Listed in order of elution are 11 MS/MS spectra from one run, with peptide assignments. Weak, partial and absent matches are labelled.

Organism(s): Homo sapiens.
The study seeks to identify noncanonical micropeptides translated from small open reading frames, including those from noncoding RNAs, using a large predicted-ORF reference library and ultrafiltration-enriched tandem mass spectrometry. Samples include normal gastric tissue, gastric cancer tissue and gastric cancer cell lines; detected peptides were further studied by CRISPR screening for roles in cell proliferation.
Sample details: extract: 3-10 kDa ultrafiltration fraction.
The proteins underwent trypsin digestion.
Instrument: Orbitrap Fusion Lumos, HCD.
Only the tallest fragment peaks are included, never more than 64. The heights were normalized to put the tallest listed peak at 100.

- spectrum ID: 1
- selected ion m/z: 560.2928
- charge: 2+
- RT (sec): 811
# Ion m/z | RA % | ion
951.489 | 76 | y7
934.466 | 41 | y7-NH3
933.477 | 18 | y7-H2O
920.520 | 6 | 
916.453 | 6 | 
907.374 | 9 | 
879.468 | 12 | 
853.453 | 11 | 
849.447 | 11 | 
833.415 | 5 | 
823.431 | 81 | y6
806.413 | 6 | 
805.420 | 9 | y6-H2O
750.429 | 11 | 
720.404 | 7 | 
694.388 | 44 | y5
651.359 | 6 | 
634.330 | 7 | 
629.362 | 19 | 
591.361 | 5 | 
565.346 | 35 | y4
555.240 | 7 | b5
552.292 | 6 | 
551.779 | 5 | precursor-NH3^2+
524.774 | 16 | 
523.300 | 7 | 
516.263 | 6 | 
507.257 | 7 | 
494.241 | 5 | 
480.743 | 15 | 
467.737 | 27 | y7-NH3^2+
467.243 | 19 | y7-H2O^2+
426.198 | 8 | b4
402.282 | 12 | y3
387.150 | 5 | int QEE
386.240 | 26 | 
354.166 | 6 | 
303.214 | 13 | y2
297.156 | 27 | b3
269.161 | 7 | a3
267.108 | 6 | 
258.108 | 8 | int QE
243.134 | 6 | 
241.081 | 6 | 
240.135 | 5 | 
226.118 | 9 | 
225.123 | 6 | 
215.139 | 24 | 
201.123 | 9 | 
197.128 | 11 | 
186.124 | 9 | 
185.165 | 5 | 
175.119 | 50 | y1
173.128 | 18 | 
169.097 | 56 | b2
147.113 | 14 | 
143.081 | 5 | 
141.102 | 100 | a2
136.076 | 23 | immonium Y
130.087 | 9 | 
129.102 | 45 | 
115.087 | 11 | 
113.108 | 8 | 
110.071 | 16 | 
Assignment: [Delta:H(2)C(2)]-AAQEEYVKR
Estimated confidence: 65%
Neutral mass: 1118.571 Da

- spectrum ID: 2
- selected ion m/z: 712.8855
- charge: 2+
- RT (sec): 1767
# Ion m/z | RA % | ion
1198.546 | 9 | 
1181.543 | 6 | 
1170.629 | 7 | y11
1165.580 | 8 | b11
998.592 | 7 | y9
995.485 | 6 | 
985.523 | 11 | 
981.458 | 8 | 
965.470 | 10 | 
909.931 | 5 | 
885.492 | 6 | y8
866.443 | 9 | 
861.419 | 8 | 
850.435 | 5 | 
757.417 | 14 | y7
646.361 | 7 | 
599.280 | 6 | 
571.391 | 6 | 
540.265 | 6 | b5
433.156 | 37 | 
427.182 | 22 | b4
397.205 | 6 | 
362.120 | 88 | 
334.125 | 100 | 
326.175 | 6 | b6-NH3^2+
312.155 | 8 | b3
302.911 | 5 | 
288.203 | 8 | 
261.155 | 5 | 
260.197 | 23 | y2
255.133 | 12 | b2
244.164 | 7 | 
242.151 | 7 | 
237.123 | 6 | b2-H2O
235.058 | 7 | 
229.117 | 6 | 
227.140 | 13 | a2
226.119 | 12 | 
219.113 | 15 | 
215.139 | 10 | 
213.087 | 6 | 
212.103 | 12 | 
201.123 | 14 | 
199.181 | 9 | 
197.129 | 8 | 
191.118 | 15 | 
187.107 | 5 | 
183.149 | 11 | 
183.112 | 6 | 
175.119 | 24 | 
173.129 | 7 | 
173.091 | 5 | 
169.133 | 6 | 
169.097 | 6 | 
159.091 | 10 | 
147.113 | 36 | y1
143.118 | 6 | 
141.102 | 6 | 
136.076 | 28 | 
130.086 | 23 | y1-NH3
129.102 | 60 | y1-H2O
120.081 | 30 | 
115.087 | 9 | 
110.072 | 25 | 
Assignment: [Delta:H(2)C(2)]-VEGDLKGPEVDIK
Estimated confidence: 45%
Also possible: [Delta:H(2)C(2)]-VEGDLKGPEVDLK [45%]
The sequence fits with Ile and with Leu.
Neutral mass: 1423.756 Da

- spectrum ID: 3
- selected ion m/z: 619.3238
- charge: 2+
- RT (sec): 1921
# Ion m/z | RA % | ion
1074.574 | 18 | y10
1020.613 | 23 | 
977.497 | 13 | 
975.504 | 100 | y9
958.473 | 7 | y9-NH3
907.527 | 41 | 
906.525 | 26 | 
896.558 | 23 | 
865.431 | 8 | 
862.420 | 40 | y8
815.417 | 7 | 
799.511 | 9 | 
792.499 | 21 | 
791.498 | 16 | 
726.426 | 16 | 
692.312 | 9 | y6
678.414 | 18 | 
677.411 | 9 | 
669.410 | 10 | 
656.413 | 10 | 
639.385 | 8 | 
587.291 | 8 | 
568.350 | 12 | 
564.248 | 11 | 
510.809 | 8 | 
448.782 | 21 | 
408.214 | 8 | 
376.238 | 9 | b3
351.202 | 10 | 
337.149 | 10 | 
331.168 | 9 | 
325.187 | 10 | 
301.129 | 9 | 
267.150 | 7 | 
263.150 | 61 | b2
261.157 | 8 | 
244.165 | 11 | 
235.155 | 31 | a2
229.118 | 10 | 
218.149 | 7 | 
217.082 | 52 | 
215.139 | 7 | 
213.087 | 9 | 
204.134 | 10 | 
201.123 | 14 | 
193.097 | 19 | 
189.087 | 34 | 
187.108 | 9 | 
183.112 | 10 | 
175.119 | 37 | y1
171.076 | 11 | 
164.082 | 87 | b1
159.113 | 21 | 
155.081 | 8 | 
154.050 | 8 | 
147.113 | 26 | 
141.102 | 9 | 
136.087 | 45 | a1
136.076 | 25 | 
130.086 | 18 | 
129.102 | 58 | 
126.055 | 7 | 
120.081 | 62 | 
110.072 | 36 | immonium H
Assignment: [Delta:H(2)C(2)]-HVIGLQMGSNR
Estimated confidence: 80%
Neutral mass: 1236.633 Da

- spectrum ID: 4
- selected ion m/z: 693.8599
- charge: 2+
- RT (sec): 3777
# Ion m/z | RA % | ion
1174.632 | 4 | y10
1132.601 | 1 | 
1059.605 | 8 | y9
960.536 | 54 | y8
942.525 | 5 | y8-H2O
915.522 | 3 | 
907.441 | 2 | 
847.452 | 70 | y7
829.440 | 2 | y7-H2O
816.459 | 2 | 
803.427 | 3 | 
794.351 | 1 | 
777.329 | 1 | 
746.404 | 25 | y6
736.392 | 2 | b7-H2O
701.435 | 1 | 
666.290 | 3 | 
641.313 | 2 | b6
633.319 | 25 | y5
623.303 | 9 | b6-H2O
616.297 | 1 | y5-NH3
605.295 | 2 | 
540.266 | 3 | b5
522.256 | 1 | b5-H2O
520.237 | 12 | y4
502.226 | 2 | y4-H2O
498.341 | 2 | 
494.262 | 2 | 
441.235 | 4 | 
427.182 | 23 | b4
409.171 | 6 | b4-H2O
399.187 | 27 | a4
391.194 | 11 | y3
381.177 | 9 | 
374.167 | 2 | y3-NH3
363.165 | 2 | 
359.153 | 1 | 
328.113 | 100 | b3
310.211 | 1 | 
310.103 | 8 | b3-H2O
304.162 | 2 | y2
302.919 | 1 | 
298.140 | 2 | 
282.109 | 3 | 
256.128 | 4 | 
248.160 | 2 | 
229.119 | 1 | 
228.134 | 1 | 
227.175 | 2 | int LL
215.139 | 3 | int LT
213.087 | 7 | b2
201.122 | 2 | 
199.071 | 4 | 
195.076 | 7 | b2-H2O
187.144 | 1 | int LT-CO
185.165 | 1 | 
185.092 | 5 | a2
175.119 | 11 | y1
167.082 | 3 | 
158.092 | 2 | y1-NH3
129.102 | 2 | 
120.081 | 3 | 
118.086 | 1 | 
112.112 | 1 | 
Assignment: [Delta:H(2)C(2)]-EGDVLTLLESER
Estimated confidence: 80%
Neutral mass: 1385.705 Da

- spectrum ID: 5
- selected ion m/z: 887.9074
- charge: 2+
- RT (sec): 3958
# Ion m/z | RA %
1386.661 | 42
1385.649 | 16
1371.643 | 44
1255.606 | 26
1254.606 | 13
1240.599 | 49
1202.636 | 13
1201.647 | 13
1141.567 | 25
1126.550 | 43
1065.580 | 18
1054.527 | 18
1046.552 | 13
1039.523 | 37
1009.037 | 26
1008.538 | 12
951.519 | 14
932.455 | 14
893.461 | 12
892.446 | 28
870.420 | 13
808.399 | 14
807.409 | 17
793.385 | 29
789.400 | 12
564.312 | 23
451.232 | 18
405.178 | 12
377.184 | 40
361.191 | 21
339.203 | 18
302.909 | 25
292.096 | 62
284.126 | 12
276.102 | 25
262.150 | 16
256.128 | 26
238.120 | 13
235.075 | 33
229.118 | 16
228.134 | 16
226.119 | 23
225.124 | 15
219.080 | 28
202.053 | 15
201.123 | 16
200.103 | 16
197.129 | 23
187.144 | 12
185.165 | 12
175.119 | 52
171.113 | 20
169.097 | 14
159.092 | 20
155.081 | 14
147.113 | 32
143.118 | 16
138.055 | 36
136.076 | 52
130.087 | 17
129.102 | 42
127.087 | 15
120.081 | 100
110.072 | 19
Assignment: no peptide assigned
Neutral mass: 1773.800 Da

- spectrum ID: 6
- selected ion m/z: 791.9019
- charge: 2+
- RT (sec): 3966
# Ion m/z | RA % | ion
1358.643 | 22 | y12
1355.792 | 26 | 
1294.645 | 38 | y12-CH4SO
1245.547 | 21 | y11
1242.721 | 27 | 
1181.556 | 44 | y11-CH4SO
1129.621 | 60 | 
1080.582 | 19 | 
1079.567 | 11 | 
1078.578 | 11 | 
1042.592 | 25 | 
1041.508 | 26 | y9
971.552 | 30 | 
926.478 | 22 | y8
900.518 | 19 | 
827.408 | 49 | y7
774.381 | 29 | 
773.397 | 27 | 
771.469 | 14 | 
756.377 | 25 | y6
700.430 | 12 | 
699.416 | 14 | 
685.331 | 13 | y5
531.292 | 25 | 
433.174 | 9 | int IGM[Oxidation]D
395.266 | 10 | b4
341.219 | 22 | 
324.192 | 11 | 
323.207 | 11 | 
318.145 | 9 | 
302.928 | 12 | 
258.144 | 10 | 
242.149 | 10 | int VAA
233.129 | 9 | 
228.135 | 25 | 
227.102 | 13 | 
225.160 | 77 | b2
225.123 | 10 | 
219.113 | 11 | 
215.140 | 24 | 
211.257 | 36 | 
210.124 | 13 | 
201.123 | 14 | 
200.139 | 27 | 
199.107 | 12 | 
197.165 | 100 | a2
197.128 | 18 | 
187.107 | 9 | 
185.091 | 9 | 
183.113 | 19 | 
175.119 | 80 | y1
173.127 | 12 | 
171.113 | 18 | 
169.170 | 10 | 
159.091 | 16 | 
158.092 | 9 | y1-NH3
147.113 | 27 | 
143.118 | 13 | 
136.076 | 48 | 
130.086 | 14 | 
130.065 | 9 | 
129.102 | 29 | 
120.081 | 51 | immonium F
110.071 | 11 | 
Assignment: [Delta:H(2)C(2)]-VVIGM[Oxidation]DVAASEFFR
Estimated confidence: 85%
Error: +2.0 ppm
Bond coverage: 9 of 13
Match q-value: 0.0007
Neutral mass: 1581.789 Da
Stretches of unproven order: V1-V2, S10-F13

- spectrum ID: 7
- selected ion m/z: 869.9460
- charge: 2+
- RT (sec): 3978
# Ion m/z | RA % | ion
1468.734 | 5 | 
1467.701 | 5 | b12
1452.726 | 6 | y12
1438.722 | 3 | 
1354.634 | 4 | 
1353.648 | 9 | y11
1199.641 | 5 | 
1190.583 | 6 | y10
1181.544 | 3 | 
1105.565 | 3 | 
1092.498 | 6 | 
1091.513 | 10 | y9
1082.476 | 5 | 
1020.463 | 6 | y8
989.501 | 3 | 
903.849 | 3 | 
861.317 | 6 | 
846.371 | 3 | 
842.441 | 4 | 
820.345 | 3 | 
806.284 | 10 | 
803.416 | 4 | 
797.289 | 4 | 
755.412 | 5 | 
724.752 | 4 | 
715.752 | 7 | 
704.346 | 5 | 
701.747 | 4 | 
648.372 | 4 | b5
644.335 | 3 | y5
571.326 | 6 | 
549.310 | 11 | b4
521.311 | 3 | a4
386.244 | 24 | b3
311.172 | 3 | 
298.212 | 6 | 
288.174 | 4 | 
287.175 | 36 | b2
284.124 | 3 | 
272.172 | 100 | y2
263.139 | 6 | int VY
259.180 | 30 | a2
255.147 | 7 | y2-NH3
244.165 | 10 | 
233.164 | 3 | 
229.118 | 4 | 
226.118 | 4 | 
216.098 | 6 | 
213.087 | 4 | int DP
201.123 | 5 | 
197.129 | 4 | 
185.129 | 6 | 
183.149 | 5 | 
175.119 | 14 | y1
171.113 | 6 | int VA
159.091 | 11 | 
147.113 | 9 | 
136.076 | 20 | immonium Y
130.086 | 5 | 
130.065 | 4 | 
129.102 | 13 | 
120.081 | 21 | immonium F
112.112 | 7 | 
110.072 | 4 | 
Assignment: [Delta:H(2)C(2)]-FLVYVANFDEKDPR
Estimated confidence: 80%
Neutral mass: 1737.877 Da

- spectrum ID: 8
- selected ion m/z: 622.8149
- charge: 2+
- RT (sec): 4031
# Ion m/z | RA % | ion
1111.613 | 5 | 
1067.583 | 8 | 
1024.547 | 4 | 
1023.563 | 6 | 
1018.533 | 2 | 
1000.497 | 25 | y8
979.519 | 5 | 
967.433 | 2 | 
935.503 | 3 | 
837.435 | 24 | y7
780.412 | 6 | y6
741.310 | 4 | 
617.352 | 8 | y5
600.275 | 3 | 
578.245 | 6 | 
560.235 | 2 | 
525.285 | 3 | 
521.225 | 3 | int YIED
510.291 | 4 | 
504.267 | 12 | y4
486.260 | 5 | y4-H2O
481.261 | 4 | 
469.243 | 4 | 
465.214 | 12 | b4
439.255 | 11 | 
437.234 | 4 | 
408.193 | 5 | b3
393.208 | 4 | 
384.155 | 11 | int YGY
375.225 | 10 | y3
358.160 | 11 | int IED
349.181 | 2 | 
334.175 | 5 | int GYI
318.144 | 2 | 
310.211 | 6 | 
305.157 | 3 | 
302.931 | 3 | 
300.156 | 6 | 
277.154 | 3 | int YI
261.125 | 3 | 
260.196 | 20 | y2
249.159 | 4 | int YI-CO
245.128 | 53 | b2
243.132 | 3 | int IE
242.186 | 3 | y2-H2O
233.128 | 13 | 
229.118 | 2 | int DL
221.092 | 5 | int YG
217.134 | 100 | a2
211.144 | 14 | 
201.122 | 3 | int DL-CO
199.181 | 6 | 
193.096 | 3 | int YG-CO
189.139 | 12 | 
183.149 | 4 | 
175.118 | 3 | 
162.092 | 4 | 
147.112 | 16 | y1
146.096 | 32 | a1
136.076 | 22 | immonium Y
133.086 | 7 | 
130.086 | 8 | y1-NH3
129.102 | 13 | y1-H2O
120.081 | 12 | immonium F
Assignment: [Delta:H(2)C(2)]-FAYGYIEDLK
Estimated confidence: 85%
Error: +2.2 ppm
Bond coverage: 8 of 9
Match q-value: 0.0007
Neutral mass: 1243.615 Da
Stretches of unproven order: F1-A2

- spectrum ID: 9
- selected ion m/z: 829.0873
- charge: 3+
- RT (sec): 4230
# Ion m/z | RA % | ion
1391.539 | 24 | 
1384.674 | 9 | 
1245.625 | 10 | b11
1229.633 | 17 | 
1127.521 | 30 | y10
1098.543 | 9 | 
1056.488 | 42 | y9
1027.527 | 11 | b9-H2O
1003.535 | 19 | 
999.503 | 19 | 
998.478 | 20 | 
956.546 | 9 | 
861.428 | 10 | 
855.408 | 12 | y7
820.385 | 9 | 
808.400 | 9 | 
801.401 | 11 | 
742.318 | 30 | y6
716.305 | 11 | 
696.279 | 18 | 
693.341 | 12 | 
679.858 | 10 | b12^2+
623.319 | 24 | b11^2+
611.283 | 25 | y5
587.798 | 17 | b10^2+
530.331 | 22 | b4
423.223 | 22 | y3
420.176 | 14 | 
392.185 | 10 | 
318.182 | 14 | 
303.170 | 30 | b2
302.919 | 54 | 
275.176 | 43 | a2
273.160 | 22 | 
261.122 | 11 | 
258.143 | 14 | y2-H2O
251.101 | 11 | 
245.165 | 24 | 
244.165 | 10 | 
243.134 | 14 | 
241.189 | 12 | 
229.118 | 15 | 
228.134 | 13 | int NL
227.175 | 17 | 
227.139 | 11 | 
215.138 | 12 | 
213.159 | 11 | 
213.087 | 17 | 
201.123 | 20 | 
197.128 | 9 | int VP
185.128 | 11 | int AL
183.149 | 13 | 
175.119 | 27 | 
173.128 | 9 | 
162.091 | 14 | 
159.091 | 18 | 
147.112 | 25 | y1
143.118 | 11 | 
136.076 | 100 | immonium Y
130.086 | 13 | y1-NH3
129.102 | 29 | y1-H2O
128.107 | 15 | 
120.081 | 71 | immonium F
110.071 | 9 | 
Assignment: [Delta:H(2)C(2)]-IYKVPSTETEALASNLMGMFEK
Estimated confidence: 80%
Neutral mass: 2484.240 Da

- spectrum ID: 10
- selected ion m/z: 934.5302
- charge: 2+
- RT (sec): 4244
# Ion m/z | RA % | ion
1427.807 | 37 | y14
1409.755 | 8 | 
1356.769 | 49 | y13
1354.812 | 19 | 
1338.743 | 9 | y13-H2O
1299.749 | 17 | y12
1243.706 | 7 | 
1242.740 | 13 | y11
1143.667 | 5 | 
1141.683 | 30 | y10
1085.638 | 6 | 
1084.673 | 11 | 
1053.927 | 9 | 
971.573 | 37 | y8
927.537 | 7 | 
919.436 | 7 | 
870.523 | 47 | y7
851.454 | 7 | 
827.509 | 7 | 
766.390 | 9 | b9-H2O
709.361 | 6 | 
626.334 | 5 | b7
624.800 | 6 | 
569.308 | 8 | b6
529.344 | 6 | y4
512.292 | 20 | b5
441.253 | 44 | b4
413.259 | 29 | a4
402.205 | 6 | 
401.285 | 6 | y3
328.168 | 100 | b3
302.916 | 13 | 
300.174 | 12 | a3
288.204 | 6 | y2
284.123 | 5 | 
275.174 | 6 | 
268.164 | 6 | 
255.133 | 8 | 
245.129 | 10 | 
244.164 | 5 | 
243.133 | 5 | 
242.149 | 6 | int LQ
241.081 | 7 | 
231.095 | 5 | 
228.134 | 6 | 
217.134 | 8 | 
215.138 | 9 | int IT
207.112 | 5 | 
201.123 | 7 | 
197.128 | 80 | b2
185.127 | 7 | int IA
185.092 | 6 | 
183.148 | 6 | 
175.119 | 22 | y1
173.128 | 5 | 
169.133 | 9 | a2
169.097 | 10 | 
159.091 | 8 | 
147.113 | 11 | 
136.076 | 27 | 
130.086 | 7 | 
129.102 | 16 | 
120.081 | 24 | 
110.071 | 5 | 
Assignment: [Delta:H(2)C(2)]-LGMIAGGTGITPMLQLIR
Estimated confidence: 90%
Error: +1.9 ppm
Bond coverage: 13 of 17
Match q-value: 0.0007
Neutral mass: 1867.046 Da
Stretches of unproven order: L1-G2, G9-I10, P12-L14

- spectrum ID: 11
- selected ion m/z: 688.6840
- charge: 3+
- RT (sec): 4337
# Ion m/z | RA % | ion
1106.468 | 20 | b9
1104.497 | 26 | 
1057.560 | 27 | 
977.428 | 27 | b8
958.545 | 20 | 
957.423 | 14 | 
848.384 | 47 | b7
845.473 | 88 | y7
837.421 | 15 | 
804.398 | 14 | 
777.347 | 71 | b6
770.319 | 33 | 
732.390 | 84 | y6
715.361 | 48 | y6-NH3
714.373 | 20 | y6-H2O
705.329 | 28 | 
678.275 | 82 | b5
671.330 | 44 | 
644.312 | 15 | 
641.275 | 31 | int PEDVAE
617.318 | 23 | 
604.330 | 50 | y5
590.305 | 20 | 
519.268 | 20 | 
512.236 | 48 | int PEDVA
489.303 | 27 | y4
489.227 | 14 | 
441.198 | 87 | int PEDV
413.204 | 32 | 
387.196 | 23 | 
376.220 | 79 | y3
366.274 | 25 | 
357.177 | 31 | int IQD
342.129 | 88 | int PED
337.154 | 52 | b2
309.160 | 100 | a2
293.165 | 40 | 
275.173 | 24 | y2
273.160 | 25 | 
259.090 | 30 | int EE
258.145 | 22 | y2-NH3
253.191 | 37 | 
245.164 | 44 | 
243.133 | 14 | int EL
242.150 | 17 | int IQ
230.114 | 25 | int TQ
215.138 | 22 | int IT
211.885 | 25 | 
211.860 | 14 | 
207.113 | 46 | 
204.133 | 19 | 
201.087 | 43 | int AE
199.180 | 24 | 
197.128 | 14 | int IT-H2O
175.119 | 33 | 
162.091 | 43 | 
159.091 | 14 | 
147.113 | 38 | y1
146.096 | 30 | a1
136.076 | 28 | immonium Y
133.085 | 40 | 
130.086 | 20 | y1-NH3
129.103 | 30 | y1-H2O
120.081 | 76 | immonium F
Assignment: [Delta:H(2)C(2)]-FYPEDVAEELIQDITQK
Estimated confidence: 80%
Neutral mass: 2063.030 Da